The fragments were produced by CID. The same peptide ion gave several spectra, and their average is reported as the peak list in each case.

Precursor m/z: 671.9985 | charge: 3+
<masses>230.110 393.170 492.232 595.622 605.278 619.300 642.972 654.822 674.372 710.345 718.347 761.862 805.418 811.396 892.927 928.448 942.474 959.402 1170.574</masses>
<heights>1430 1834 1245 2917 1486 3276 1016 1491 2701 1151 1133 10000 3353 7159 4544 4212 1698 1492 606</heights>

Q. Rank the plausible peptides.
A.
#1 SAAYVSQHDLHMGELTVR, 99%

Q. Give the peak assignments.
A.
m/z 761.862: y13^2
m/z 811.396: y14^2
m/z 892.927: y15^2
m/z 928.448: y16^2
m/z 805.418: y7
m/z 619.300: y16^3
m/z 595.622: y15^3
m/z 674.372: y6
m/z 393.170: b4
m/z 942.474: y8
m/z 959.402: b9
m/z 605.278: b11^2
m/z 230.110: b3
m/z 492.232: b5
m/z 718.347: y12^2
m/z 642.972: y17^3
m/z 1170.574: y10